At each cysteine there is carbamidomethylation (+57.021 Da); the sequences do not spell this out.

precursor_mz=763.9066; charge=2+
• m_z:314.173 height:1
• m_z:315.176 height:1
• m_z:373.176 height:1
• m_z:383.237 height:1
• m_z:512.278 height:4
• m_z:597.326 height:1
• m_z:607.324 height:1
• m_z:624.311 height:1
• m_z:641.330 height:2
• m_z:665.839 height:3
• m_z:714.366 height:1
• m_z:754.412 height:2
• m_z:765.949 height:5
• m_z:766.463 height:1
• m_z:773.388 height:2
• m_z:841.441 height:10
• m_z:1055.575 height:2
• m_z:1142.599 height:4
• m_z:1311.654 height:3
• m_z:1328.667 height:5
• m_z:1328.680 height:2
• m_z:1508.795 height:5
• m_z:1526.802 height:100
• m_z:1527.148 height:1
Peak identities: 383.237 = y3 +VHK, 512.278 = y4 +E, 641.330 = y5 +E, 754.412 = y6 +I, 841.441 = y7 +S, 1055.575 = y8 +K[hydroxyisobutyryl], 1142.599 = y9 +S, 607.324 = y10²⁺ +A, 1328.667 = y11 +D, 714.366 = y12²⁺ +V, 314.173 = b3 +VVD, 1311.654 = y11-NH3, 1526.802 = precursor
Suggested sequence: VVDASK[hydroxyisobutyryl]SIEEVHK [90%]
Modifications: hydroxyisobutyrylation on K6; Formula: C66H111N17O24; Calculated mass: 1525.7988 Da; Order not fixed by the main ion series: V11-K13

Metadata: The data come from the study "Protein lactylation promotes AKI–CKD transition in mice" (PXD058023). Sample: Mus musculus. Sample conditions: material: kidney. Peptides were generated by digestion with trypsin. Instrument: timsTOF Pro. Note that fragments of known charge are reported as if singly charged.